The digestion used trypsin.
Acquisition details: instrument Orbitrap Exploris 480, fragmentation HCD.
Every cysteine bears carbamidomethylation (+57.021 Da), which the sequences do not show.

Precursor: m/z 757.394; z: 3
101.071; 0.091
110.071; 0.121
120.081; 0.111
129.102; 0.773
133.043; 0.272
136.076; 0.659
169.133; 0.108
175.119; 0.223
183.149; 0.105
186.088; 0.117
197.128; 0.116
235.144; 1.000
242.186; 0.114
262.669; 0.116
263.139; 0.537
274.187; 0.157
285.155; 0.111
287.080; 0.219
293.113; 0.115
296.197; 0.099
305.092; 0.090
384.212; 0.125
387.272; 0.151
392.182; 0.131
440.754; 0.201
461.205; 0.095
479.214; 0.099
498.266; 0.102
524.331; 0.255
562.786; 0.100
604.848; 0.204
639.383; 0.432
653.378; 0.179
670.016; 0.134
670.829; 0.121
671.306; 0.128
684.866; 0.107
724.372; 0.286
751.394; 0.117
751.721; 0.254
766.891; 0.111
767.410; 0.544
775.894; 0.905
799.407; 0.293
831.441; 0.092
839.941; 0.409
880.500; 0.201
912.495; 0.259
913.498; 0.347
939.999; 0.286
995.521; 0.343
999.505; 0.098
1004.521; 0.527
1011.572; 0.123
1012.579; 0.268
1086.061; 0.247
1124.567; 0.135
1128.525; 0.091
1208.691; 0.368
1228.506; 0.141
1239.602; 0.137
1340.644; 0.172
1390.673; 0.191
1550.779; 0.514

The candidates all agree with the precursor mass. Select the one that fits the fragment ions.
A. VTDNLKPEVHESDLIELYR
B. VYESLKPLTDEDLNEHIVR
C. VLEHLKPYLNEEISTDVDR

B

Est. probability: 99%
Ions assigned: y1 +R (175.119); y2 +V (274.187); y3 +I (387.272); y4 +H (524.331); y4^2 (262.669); y5 +E (653.378); y6 +N (767.410); y6^2 (384.212); y7 +L (880.500); y7^2 (440.754); y8 +D (995.521); y8^2 (498.266); y9 +E (1124.567); y9^2 (562.786); y10 +D (1239.602); y11 +T (1340.644); y11^2 (670.829); y13 +PL (1550.779); y13^2 (775.894); y14^2 +K (839.941); y16^2 +SL (939.999); y17^2 +E (1004.521); y17^3 (670.016); y18^2 +Y (1086.061); y18^3 (724.372); b2 +VY (263.139); b3 +E (392.182); b4 +S (479.214); b12 (1390.673); y13-H2O^2 (766.891); b4-H2O (461.205); b8-NH3 (913.498); a2 (235.144); parent-H2O^3 (751.394); parent-NH3^3 (751.721); internal-LK (242.186); internal-YE (293.113); imm. H (110.071); imm. Y (136.076)
Probable second peptide in the scan: GSCPVVLCPPGAGIK (2+, m/z 756.39): b3 (305.092); y7 (639.383); y9 (912.495); y10 (1011.572)